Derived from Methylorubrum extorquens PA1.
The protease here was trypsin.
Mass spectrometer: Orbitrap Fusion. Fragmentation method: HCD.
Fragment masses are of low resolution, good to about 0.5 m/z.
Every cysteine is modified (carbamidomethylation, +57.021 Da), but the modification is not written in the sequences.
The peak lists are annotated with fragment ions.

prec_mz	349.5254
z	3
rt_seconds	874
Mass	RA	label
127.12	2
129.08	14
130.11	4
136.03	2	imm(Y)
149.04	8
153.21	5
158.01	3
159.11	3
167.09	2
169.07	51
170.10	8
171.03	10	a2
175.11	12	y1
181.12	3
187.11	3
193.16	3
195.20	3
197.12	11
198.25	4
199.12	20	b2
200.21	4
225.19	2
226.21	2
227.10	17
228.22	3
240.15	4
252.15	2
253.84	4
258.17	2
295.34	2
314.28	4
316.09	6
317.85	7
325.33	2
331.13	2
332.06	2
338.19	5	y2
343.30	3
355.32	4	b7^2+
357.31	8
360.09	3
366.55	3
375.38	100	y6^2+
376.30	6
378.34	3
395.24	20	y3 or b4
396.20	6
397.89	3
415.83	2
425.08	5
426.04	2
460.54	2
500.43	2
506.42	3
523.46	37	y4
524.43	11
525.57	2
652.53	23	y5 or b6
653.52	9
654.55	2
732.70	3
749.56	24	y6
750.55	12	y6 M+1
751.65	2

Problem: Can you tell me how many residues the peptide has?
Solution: Length: 9 residues.

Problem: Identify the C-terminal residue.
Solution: Arginine, symbol R.

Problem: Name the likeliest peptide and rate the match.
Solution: {"TPVPEKGYR": "99%"}

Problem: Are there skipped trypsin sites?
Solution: The missed-cleavage count is 1, with no cut after K6.

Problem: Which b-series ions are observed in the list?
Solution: b2 and b7.